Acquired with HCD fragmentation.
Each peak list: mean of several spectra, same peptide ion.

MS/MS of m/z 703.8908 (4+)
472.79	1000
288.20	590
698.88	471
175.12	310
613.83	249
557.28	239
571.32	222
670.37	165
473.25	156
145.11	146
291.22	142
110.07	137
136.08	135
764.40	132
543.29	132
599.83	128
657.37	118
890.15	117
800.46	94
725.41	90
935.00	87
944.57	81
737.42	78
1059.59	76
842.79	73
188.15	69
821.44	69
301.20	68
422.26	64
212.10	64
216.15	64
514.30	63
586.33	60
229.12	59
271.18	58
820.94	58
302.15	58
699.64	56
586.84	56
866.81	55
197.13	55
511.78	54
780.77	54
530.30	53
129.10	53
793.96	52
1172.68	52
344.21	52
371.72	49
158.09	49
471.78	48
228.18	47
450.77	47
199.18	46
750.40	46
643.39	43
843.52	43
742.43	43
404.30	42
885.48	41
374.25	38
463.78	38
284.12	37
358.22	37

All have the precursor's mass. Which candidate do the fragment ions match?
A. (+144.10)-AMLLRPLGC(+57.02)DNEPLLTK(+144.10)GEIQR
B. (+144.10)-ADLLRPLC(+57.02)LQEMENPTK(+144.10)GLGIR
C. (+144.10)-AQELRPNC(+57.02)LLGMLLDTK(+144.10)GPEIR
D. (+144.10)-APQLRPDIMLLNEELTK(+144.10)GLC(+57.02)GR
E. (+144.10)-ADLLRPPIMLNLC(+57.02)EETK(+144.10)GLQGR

C ((+144.10)-AQELRPNC(+57.02)LLGMLLDTK(+144.10)GPEIR). Matching b and y ions: 2 for A, 3 for B, 29 for C, 2 for D and 4 for E.

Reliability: 0.99
Marked peaks:
175.12	y_1
288.20	y_2
514.30	y_4
571.32	y_5
843.52	y_6
422.26	y_6(2+)
944.57	y_7
472.79	y_7(2+)
1059.59	y_8
530.30	y_8(2+)
1172.68	y_9
586.84	y_9(2+)
643.39	y_10(2+)
737.42	y_12(2+)
793.96	y_13(2+)
780.77	y_19(3+)
216.15	b_1
344.21	b_2
473.25	b_3
586.33	b_4
742.43	b_5
371.72	b_5(2+)
557.28	b_8(2+)
613.83	b_9(2+)
670.37	b_10(2+)
698.88	b_11(2+)
764.40	b_12(2+)
820.94	b_13(2+)
935.00	b_15(2+)
158.09	y_1-17
271.18	y_2-17
463.78	y_7-18(2+)
725.41	b_5-17
188.15	a_1
699.64	precursor-17(4+)
212.10	int(PN)
229.12	int(LD)
284.12	int(GPE)
302.15	int(LGM)
358.22	int(MLL)
374.25	int(TK(+144.10))
145.11	cleaved tag
821.44	b_13(2+) M+1